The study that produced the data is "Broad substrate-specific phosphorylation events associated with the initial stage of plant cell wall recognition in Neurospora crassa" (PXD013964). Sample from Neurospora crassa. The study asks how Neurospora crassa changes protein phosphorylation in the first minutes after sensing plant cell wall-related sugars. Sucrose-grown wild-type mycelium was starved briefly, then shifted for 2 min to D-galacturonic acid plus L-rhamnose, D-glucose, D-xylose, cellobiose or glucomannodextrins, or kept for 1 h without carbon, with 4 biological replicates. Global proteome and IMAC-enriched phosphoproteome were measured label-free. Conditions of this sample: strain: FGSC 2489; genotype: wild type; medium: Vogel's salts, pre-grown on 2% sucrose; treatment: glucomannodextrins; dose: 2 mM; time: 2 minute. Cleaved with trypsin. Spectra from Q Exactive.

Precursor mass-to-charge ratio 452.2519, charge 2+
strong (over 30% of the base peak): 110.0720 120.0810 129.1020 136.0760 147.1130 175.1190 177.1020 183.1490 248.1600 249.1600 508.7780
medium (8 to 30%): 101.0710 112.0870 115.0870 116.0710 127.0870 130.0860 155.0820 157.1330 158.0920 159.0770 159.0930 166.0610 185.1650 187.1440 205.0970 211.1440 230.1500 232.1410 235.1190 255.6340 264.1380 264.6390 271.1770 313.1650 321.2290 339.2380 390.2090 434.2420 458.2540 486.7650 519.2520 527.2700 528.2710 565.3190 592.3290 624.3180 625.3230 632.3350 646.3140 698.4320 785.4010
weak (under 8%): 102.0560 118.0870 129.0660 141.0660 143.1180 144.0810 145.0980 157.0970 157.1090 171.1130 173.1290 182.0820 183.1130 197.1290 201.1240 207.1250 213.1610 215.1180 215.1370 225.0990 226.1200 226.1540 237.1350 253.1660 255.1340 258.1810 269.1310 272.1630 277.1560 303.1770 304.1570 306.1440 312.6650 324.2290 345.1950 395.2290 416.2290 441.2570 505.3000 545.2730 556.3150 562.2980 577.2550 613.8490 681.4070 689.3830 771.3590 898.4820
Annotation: {"y1": 175.1190, "y1-NH3": 158.0920, "y4": 519.2520, "y5": 632.3350, "immonium Q": 101.0710, "immonium R-NH3": 112.0870, "b2": 159.0770, "y7-NH3": 785.4010, "y1-H2O": 157.1090, "y2": 304.1570, "b2-H2O": 141.0660, "b3": 272.1630, "immonium E": 102.0560}
Possible identities:
1) TGLLSQER	fairly high, 90%
Modifications: none; Mass error: +7.9 ppm; Share of listed intensity explained: 16%; Bonds covered: 5 of 7; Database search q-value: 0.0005